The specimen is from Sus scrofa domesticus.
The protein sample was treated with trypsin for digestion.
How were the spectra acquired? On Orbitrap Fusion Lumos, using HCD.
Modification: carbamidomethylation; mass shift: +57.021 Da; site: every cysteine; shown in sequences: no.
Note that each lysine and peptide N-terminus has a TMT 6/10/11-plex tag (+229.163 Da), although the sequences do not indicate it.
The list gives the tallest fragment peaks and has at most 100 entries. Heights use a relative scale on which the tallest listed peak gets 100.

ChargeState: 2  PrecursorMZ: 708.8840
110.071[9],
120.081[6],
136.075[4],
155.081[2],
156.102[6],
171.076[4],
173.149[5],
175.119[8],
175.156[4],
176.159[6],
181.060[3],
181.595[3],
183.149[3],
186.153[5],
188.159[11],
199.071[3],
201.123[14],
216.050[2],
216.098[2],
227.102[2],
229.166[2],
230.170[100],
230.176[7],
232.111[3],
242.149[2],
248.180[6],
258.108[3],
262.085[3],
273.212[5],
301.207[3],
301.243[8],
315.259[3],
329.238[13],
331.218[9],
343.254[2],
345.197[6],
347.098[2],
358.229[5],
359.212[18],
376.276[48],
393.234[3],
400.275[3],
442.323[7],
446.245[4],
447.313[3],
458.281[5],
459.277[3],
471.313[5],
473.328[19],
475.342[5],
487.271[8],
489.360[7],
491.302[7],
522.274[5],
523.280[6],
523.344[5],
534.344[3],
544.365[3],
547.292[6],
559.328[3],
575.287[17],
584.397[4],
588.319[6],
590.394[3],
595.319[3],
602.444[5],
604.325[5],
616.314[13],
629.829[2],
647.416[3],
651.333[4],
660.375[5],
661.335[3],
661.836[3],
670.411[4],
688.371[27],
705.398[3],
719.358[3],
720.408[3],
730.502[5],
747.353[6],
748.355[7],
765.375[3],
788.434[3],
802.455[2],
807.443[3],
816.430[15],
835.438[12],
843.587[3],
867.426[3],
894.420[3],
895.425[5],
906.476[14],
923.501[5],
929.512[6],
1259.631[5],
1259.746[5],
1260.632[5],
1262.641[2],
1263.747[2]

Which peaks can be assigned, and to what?
y1 +K = 376.276, y2 +F = 523.344, y3 +F = 670.411, b1 +E = 359.212, b2 +Q = 487.271, b3 +E = 616.314, b4 +M = 747.353, b5 +F = 894.420, a1 = 331.218, a2 = 459.277, a3 = 588.319, a4 = 719.358, F immonium = 120.081, whole tag = 230.170

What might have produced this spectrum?
1. EQEMFFK (0.98)

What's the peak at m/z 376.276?
m/z 376.276 is identified as y1, representing the last residue (K), charge 1+.